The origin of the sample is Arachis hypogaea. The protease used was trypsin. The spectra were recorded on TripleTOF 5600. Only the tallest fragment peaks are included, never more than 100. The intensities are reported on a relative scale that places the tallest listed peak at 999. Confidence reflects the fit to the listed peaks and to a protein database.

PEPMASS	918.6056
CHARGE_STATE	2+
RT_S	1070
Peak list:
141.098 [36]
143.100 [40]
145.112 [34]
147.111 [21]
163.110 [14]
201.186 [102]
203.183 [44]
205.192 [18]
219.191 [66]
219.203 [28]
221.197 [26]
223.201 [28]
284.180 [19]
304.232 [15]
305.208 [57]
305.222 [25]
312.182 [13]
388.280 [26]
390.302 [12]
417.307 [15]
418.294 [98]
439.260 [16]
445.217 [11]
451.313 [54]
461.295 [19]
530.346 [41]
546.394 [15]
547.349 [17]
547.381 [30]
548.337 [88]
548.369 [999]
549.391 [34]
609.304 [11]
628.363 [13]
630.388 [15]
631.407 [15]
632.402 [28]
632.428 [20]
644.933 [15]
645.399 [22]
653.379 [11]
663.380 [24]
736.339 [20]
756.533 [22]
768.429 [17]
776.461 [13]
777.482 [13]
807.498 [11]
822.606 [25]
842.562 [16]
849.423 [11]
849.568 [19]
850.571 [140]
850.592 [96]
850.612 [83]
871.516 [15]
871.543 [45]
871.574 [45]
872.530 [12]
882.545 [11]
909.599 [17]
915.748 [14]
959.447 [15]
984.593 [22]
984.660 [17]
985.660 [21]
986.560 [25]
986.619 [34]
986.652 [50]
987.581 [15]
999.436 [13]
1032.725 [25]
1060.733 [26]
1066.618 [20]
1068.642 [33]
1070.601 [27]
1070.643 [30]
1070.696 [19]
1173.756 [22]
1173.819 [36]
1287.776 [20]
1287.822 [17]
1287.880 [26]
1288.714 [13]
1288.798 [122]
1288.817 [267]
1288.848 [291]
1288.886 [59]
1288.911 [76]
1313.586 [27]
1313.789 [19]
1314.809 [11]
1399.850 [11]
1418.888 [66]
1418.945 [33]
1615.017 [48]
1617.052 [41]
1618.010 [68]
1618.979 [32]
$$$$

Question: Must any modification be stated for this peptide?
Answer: Yes. Modification(s): an iTRAQ 8-plex tag on the N-terminus, an iTRAQ 8-plex tag on K2 and an iTRAQ 8-plex tag on K8.

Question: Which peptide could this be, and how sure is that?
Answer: (+304.21)-IK(+304.21)PIIDPK(+304.21)
Confidence in the match: 0.90

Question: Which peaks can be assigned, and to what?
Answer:
451.313 y1 +K(+304.21)
548.369 y2 +P
986.619 y6
1418.945 y7 +K(+304.21)
418.294 b1 +(+304.21)-I
850.592 b2 +K(+304.21)
1060.733 b4 +PI
1173.819 b5 +I
1288.848 b6 +D
644.933 b6++
645.399 y3-H2O
871.543 y5-H2O
872.530 y5-NH3
390.302 a1
822.606 a2
909.599 prec-H2O++
756.533 int K(+304.21)PII

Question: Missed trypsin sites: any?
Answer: Zero.

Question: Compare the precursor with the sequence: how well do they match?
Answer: The computed m/z is 918.6079; the error is therefore -2.5 ppm.

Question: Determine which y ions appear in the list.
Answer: y1, y2, y6 and y7.

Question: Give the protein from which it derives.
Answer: Enoyl reductase (ER) domain-containing protein (Ahy_A06g029967, A0A445CUR8), residues 281 to 288 (shared; other genes: 1).